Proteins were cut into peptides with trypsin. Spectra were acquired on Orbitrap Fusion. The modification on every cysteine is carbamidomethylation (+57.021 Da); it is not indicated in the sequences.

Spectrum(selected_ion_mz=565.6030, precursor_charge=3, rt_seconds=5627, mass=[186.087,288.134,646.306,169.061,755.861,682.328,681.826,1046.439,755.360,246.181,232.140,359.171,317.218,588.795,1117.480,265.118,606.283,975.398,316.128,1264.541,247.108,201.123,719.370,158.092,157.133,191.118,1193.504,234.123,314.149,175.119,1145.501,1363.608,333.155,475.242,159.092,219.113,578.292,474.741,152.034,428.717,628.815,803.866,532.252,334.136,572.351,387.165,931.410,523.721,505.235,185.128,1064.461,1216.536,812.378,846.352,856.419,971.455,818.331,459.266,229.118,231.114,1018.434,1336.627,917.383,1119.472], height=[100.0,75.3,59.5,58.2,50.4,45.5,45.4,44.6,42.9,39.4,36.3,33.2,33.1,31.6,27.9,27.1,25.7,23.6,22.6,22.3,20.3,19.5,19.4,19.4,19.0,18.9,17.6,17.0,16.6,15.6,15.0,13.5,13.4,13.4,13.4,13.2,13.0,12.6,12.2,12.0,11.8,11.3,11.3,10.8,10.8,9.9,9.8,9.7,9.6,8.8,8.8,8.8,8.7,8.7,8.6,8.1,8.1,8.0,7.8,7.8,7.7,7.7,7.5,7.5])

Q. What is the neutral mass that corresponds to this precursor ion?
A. 1693.787 Da, obtained as 3 × (m/z − 1.00728).

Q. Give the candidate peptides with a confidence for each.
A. ANFADIDRCWEAVK
Certainty: 99%

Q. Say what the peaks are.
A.
| m/z | ion |
|---|---|
| 246.181 | y_2 |
| 317.218 | y_3 |
| 474.741 | y_7²⁺ |
| 532.252 | y_8²⁺ |
| 588.795 | y_9²⁺ |
| 646.306 | y_10²⁺ |
| 681.826 | y_11²⁺ |
| 755.360 | y_12²⁺ |
| 812.378 | y_13²⁺ |
| 186.087 | b_2 |
| 333.155 | b_3 |
| 803.866 | y_13-NH3²⁺ |
| 169.061 | b_2-NH3 |
| 316.128 | b_3-NH3 |
| 387.165 | b_4-NH3 |
| 1046.439 | b_9-NH3 |
| 523.721 | b_9-NH3²⁺ |
| 158.092 | a_2 |
| 191.118 | int(FA-CO) |
| 201.123 | int(DI-CO) |
| 219.113 | int(FA) |
| 229.118 | int(DI) |
| 334.136 | int(FAD) |
| 159.092 | Imm-W |
| 475.242 | y_7²⁺ isotope |
| 682.328 | y_11²⁺ isotope |
| 755.861 | y_12²⁺ isotope |

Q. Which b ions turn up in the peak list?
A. b2 and b3.